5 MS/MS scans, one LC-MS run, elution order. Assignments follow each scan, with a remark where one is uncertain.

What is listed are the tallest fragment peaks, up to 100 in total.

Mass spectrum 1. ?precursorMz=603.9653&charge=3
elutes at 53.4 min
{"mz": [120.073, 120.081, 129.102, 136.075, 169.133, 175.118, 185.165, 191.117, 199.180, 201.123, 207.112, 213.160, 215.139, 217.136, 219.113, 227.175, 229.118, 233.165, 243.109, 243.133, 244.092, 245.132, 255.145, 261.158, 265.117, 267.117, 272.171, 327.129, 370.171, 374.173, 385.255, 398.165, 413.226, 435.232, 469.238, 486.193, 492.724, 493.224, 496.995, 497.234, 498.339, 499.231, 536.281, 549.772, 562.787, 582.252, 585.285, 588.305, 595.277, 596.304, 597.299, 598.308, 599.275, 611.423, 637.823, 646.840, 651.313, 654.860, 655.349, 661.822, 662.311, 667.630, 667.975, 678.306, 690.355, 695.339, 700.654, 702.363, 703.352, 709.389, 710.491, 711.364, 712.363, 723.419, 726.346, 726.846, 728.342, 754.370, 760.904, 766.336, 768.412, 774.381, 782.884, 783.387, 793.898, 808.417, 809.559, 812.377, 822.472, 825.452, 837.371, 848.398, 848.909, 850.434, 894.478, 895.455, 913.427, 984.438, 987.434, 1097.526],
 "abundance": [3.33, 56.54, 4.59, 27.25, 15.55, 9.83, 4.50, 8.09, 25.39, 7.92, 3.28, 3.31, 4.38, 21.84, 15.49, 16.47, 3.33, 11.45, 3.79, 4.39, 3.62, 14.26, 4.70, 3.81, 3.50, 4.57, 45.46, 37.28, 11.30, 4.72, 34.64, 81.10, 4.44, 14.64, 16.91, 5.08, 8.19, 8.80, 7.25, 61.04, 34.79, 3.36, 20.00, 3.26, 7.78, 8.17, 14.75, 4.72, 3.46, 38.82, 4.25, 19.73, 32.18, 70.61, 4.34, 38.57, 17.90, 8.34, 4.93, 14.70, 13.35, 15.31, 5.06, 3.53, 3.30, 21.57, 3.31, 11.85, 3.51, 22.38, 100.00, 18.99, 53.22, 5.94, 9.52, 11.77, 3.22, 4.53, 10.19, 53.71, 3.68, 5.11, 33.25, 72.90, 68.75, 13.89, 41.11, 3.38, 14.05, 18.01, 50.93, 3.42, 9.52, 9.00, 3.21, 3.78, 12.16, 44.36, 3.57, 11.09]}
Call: NENQLIIFADDTYPR as its M+1 isotope 90%
Marked peaks:
120.08	immonium F
136.08	immonium Y
175.12	y1
244.09	b2
255.15	y2-NH3
272.17	y2
435.23	y3
486.19	b4
492.72	y8++
493.22	y8++ 13C
536.28	y4
582.25	b5-NH3
597.30	y10-NH3++
599.28	b5
651.31	y5
695.34	b6-NH3
712.36	b6
766.34	y6
808.42	b7-NH3
825.45	b7
837.37	y7
984.44	y8
1097.53	y9

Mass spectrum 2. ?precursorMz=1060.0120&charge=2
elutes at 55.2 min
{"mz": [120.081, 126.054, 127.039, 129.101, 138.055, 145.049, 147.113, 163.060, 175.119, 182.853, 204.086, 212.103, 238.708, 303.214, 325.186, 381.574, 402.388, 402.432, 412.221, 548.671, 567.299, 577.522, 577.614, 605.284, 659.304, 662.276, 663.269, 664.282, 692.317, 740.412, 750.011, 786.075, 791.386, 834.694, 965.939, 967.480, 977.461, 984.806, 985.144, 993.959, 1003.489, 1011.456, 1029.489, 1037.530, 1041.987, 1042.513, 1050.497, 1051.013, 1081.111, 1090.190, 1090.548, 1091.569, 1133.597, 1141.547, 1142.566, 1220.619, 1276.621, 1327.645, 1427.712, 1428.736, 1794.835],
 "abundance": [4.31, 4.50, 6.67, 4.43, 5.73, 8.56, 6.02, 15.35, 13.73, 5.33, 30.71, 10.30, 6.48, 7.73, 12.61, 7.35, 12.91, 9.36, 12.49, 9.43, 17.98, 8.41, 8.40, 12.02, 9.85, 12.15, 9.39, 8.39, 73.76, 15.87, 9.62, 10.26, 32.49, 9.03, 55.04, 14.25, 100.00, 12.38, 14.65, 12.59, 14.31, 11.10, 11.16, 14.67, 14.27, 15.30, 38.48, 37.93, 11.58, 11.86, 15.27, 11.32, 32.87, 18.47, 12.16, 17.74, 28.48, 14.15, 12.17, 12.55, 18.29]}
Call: NPLSTSNQWLWVSDDTVR as its M+1 isotope 75%; NPLSTSN[Deamidated]QWLWVSDDTVR 10%; NPLSTSNQ[Deamidated]WLWVSDDTVR 5%
Marked peaks, assuming the first:
175.12	y1
212.10	b2
325.19	b3
412.22	b4
605.28	y5
692.32	y6
791.39	y7
977.46	y8
1011.46	b9-NH3
1050.50	precursor-H2O++
1051.01	precursor-NH3++
1090.55	y9
1141.55	b10
1276.62	y10
1327.65	b11

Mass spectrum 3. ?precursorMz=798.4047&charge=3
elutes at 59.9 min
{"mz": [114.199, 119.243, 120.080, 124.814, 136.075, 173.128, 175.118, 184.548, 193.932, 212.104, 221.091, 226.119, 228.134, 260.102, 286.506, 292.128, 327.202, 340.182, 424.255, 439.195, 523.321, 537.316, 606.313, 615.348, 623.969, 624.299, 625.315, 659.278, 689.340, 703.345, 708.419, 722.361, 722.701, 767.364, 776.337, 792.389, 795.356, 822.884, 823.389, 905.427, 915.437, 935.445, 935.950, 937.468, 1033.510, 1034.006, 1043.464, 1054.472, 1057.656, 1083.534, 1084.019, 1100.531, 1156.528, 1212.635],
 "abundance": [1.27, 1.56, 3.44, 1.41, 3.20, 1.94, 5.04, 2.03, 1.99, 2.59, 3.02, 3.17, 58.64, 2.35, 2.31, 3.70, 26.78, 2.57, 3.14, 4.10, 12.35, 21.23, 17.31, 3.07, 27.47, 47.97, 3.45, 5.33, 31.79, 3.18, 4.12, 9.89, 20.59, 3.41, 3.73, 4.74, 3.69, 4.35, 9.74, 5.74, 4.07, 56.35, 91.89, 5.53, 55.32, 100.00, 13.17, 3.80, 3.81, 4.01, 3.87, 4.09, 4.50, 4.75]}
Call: INVPVPQFGGGDPADIIHDFQR as its M+1 isotope 90%
Marked peaks:
120.08	immonium F
175.12	y1
228.13	b2
327.20	b3
424.26	b4
523.32	b5
606.31	y10++
689.34	y19+++
722.36	y20+++
722.70	y20+++ 13C
792.39	precursor-NH3+++
822.88	y15++
823.39	y15++ 13C
935.45	y17++
935.95	y17++ 13C
1033.51	y19++
1034.01	y19++ 13C

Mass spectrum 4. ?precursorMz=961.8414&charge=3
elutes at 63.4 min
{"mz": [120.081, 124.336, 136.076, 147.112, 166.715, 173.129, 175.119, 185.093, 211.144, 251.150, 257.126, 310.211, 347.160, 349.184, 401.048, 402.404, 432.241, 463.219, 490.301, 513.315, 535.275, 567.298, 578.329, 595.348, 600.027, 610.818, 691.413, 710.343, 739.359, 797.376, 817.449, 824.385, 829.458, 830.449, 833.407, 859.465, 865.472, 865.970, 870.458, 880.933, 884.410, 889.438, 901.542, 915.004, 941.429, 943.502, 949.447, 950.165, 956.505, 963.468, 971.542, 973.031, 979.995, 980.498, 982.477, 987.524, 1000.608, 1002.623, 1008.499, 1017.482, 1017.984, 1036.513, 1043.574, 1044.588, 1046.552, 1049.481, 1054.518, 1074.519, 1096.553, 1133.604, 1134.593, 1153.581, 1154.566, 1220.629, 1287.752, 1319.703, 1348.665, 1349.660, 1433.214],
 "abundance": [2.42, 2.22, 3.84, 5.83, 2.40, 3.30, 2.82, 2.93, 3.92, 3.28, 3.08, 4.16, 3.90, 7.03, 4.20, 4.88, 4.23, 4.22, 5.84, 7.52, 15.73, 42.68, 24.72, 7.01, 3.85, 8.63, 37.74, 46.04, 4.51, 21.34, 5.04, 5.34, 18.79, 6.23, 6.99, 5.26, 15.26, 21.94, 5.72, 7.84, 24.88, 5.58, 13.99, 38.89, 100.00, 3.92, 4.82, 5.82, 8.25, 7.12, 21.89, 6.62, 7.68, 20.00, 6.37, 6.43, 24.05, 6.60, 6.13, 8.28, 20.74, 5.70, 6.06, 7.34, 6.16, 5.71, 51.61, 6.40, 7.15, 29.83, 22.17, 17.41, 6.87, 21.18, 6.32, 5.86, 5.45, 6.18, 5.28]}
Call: LHDLVLPLVMGVQQGEVLGSSPYTSSR as its M+1 isotope 90%
Marked peaks:
136.08	immonium Y
175.12	y1
185.09	internal SP
211.14	internal LP
251.15	b2
257.13	internal QQ
310.21	internal VLP
347.16	y6-NH3++
349.18	y3
578.33	b5
691.41	b6
710.34	y6
797.38	y7
865.47	b16++
865.97	b16++ 13C
884.41	y8
901.54	b8
915.00	b17++
941.43	y9
971.54	b18++
982.48	y19-H2O++
1000.61	b9
1036.51	y10-H2O
1043.57	b20++
1054.52	y10
1096.55	y21++
1153.58	y11
1287.75	b12

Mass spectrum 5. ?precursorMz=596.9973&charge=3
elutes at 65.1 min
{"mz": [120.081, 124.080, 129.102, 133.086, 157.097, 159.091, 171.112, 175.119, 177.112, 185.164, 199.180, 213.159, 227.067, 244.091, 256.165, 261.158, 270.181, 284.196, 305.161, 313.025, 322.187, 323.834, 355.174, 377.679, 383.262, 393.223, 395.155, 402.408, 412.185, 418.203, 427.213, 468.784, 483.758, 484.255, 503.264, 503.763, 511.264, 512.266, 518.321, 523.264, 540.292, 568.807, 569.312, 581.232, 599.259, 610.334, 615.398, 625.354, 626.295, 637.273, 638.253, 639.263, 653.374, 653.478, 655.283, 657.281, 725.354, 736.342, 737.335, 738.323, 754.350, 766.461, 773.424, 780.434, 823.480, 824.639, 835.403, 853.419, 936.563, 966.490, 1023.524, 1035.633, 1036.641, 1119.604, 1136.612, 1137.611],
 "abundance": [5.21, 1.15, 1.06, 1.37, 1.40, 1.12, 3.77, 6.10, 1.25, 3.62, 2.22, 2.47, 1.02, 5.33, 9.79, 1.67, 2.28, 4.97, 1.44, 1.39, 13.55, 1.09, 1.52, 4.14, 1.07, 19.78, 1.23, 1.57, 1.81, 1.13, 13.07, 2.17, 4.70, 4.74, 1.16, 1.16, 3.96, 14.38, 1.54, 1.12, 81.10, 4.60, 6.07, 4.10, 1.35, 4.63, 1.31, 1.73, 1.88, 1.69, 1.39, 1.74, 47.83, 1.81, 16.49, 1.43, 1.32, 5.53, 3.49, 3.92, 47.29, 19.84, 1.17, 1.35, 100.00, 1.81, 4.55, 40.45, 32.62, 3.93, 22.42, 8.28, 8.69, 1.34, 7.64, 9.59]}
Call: QDPAWGVVLGLLFAFR 99%
Marked peaks:
120.08	immonium F
129.10	internal GV-CO
157.10	internal GV
159.09	immonium W
171.11	internal LG
175.12	y1
185.16	internal VL-CO
213.16	internal VL
227.07	b2-NH3
244.09	b2
256.17	internal GVV
261.16	internal LF
270.18	internal VLG
284.20	internal LGL
305.16	y2-NH3
322.19	y2
355.17	internal PAW
383.26	internal VLGL
393.22	y3
395.16	b4-NH3
412.19	b4
468.78	y8++
511.26	internal PAWGV
518.32	y9++
523.26	y4-NH3
540.29	y4
581.23	b5-NH3
610.33	internal PAWGVV
637.27	b6-H2O
638.25	b6-NH3
653.37	y5
655.28	b6
736.34	b7-H2O
754.35	b7
766.46	y6
823.48	y7
835.40	b8-H2O
853.42	b8
936.56	y8
1023.52	b10
1035.63	y9
1036.64	y9 13C
1136.61	b11
1137.61	b11 13C

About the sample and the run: The sample was prepared from Homo sapiens. Enzyme used for proteolysis: trypsin. MS2 fragmentation method: HCD.